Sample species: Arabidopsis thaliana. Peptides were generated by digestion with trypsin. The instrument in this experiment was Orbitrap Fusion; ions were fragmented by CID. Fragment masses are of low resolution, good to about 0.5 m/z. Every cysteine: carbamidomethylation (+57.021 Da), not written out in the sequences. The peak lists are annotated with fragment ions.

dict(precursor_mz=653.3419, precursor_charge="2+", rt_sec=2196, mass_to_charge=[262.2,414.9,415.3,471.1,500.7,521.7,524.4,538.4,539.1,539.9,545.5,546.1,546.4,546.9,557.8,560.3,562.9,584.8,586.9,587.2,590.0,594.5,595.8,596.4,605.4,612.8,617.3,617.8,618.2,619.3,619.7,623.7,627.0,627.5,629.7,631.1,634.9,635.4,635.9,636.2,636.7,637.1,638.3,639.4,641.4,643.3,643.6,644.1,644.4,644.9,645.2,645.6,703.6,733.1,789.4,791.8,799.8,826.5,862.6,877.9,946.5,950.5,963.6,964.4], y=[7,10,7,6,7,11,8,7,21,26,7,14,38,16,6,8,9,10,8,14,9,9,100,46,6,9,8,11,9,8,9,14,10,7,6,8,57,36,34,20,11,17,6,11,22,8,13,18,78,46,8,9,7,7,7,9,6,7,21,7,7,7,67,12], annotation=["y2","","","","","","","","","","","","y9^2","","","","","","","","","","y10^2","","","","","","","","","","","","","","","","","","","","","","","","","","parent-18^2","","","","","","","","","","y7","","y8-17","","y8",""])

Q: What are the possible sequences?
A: DVKTENMLLDK
Probability correct: 0.99
Runners-up: -